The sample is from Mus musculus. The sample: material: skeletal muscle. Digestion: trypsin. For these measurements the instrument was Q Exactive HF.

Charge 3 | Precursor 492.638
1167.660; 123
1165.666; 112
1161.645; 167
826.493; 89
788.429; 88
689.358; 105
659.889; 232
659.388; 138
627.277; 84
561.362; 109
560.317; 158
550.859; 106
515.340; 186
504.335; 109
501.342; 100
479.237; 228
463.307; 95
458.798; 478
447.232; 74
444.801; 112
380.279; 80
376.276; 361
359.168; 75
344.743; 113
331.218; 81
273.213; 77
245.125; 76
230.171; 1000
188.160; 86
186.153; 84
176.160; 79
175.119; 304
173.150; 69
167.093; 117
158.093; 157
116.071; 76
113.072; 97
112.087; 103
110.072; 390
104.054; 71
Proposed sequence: (tmt)-TK(tmt)VEIANSR 99%
Modified residues: a TMT 6/10/11-plex tag on the N-terminus and a TMT 6/10/11-plex tag on K2 | Chemical formula: C58[13C]8H116N16[15N]2O19 | Matched intensity: 49% | Backbone bonds with an ion: 7 of 8 | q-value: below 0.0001 | Protein match: Junctophilin-1 (Jph1, Q9ET80) | Location: 372-380 | Stretches of unproven order: N7-S8
Ions assigned: 112.09 (immonium R-17) | 158.09 (y1-17) | 175.12 (y1) | 230.17 (tag ion) | 245.13 (y2-17) | 331.22 (b1) | 344.74 (b2^2) | 359.17 (y3-17) | 447.23 (y4) | 458.80 (b4^2) | 515.34 (b5^2) | 550.86 (b6^2) | 560.32 (y5) | 689.36 (y6) | 788.43 (y7)